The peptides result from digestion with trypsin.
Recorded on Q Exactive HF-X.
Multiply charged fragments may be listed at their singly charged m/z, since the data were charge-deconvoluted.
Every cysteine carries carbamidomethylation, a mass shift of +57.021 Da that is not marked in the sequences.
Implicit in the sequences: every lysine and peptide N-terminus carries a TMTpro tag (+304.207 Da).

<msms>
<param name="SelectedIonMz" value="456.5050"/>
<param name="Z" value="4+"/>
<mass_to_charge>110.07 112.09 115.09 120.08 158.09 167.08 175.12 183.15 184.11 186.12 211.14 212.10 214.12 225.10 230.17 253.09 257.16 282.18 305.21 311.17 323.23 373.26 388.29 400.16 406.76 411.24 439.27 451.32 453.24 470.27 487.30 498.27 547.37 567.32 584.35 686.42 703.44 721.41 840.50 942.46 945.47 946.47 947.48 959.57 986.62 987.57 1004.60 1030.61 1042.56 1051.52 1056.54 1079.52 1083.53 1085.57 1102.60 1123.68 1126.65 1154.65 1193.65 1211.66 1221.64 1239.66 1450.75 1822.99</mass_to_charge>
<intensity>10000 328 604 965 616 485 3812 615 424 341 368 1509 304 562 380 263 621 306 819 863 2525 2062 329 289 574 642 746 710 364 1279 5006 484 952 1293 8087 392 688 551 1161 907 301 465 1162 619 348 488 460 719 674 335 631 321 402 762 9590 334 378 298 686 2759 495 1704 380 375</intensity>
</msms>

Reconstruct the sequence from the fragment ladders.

Taking the precursor at m/z 456.5050 with its charge of 4+, we get a neutral mass of 1821.991 Da.

y ions in order from the C-terminus, measured from water plus a proton (19.018):
y1 175.12: +156.10 = R
y3 373.26: +198.14 = tentatively V + V
y4 487.30: +114.04 = N
y5 584.35: +97.05 = P
y6 721.41: +137.06 = H
From the final y ion to the whole peptide (MH+): 1101.59 = a gap that this step does not resolve

From the N-terminus, the b series, with one proton (1.007) as its origin:
b? 703.44: +702.43 = a gap that this step does not resolve
b? 840.50: +137.06 = H
b? 987.57: +147.07 = F
b? 1102.60: +115.03 = D
b? 1239.66: +137.06 = H
b? 1450.75: +211.09 = possibly N + P
The last b ion falls 354.24 short of MH+ minus water, which corresponds to a gap that this step does not resolve

The steps fix (702.43 Da)HFDHPN(198.14 Da)R, where a mass stands for residues that they leave open.

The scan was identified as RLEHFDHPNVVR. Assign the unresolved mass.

702.43 = [+304.2071]-RLE (calculated 702.435)
198.14 = VV (calculated 198.137)
Calculated mass 1821.992 Da; observed 1821.991 Da.

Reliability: 0.99
Peak identities: {"imm. H": 110.07, "b6": 1102.60, "y5": 584.35, "y4": 487.30, "y1": 175.12, "a7": 1211.66, "y3": 373.26, "b7": 1239.66, "internal-PN": 212.10, "y5-NH3": 567.32, "y4-NH3": 470.27, "b4": 840.50, "imm. F": 120.08, "internal-PNV": 311.17, "cleaved tag": 305.21, "b6-NH3": 1085.57, "b3": 703.44, "y2-NH3": 257.16, "a5": 959.57, "y1-NH3": 158.09, "internal-DH-CO": 225.10, "y6": 721.41, "b7-H2O": 1221.64, "b5": 987.57, "internal-PN-CO": 184.11, "b3-NH3": 686.42, "b9": 1450.75, "prec": 1822.99, "internal-NV-CO": 186.12, "imm. R-NH3": 112.09, "internal-NV": 214.12, "internal-HFD": 400.16, "internal-DH": 253.09}